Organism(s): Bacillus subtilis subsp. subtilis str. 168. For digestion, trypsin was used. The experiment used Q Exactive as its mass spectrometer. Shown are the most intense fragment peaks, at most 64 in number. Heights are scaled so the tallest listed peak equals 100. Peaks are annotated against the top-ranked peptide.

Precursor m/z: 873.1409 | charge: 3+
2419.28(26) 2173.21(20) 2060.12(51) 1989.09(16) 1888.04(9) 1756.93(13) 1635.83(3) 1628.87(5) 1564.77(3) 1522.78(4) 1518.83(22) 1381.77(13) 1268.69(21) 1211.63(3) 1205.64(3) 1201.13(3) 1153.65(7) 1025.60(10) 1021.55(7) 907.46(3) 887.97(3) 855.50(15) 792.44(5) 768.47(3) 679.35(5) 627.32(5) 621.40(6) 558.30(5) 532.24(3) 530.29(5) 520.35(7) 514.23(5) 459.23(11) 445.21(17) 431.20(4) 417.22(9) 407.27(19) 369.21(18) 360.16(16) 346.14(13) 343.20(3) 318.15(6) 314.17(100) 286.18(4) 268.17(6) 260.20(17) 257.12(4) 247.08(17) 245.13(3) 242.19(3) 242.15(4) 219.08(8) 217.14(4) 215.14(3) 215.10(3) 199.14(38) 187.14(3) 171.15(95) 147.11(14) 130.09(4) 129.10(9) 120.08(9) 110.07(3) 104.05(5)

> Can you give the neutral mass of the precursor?
2616.401 Da. Working: subtract the proton mass 1.00728 from the m/z, then multiply by 3.

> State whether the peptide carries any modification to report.
No, none.

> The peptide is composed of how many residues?
Number of residues: 23.

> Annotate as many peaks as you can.
ion	m/z
y1	147.11
y2	260.20
y3	407.27
y4	520.35
y5	621.40
y6	768.47
y7	855.50
y9	1025.60
y11	1268.69
y12	1381.77
y13	1518.83
y16	1888.04
y17	1989.09
y18	2060.12
y19	2173.21
y21	2419.28
b2	199.14
b3	314.17
b4	445.21
b5	558.30
y1-H2O	129.10
y1-NH3	130.09
y2-H2O	242.19
y14-H2O	1628.87
y15-H2O	1756.93
y18-H2O^2+	1021.55
y21-H2O^2+	1201.13
a2	171.15
a3	286.18
a4	417.22
internal TI-CO	187.14
internal VD	215.10
internal TI	215.14
internal MI-CO	217.14
internal DM-CO	219.08
internal IQ	242.15
internal MI	245.13
internal DM	247.08
internal QQ	257.12
internal TIQ	343.20
internal VDM	346.14
internal DMI	360.16
internal DMIA	431.20
internal VDMI	459.23
imm. M	104.05
imm. H	110.07
imm. F	120.08

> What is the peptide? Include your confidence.
VVDMIATIQQHIDQGISFTLFLK
Confidence in the match: very strong

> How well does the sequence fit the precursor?
The calculated m/z is 873.1401, so the error is +0.9 ppm.

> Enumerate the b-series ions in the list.
b2, b3, b4 and b5.

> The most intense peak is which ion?
The ion b3 accounts for m/z 314.17: the first 3 residues (VVD), charge 1+.

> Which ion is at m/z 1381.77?
Ion: y12. m/z: 1381.77. Corresponds to the last 12 residues (IDQGISFTLFLK), charge 1+.